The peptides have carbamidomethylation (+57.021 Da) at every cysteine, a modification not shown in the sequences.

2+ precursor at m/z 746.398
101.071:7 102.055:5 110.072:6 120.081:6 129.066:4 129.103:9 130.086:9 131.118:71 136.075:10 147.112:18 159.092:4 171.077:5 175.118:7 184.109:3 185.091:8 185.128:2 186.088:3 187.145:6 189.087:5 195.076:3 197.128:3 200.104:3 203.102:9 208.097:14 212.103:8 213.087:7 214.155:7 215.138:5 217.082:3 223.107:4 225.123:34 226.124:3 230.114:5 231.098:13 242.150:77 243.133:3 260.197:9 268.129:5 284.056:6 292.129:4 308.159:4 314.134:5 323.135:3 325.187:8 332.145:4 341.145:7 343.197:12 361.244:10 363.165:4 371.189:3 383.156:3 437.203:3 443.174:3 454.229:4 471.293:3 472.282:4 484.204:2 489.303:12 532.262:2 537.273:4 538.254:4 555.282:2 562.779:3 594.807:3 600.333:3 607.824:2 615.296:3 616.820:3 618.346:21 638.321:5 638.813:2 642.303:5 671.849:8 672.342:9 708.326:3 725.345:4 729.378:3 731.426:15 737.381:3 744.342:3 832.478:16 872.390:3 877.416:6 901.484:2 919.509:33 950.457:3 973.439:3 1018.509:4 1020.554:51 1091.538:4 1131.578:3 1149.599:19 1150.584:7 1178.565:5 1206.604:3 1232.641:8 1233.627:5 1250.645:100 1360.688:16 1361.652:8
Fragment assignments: y11 at 1250.645 | b2 at 242.150 | y9 at 1020.554 | b2-NH3 at 225.123 | y8 at 919.509 | y5 at 618.346 | y10 at 1149.599 | y1 at 147.112 | y7 at 832.478 | y12-H2O at 1360.688 | y6 at 731.426 | int TE at 231.098 | y4 at 489.303 | b3 at 343.197 | y3 at 361.244 | y1-NH3 at 130.086 | y2 at 260.197 | y1-H2O at 129.103 | int TE-CO at 203.102 | y11-H2O at 1232.641 | b3-H2O at 325.187 | int QT-H2O at 212.103 | imm Q at 101.071 | int TE-H2O at 213.087 | a2 at 214.155 | int TL-CO at 187.145 | int TS-H2O at 171.077 | b6-H2O at 642.303 | imm E at 102.055 | int QT at 230.114 | int TS at 189.087 | int TL at 215.138 | int TET-H2O at 314.134 | y11-NH3 at 1233.627 | int TET at 332.145 | b4-H2O at 454.229 | int LE at 243.133 | b7-NH3 at 744.342 | y11-H2O^2+ at 616.820 | y4-H2O at 471.293 | y5-H2O at 600.333 | y10-H2O at 1131.578 | int TL-H2O at 197.128 | int LEQ at 371.189 | b5-H2O at 555.282
ID: LQTETSTLEQTIK
Assignment confidence: 99%
Monoisotopic mass: 1490.7828 Da | Cleavages seen: 11 of 12 | Protein match: Filensin (bfsp1, A0A8N7UVS8) | Residues: 243-255 | Taxon: Danio rerio

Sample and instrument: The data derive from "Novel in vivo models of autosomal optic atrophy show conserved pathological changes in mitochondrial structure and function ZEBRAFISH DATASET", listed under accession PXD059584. The sample is from Danio rerio. The enzyme used for digestion was trypsin. Data were collected on Q Exactive. Fragments with a clear isotope pattern were recalculated as singly charged ions.